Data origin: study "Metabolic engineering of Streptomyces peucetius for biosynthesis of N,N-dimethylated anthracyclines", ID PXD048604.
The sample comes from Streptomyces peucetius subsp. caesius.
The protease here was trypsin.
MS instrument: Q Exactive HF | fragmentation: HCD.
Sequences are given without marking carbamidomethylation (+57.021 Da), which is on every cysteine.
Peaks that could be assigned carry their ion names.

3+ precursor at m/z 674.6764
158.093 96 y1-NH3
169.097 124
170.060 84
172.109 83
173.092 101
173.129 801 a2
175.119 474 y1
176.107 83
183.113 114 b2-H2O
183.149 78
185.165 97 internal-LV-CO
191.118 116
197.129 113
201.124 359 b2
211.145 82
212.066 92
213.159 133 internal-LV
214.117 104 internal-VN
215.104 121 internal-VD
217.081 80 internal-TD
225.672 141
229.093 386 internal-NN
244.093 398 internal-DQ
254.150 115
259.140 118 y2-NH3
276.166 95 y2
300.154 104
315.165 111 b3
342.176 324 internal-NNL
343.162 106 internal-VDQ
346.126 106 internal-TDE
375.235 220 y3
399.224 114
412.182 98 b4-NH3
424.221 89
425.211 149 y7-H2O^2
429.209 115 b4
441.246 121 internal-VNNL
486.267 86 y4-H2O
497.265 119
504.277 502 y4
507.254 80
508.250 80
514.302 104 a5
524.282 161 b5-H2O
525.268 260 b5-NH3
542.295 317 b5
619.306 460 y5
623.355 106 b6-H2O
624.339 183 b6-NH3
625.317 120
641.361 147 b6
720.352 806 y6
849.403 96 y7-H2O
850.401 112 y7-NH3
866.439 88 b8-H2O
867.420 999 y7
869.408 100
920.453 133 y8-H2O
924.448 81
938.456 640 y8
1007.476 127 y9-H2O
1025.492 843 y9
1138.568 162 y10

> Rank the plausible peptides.
TVNNLVDQLSAFTDEVTR (confidence 0.99)

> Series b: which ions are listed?
b2, b3, b4, b5 and b6.

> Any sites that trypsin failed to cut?
Zero missed sites.

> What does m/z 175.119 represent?
The identity of the m/z 175.119 peak is y1: the last residue (R), charge 1+.

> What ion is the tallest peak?
The identity of the m/z 867.420 peak is y7: the last 7 residues (FTDEVTR), charge 1+.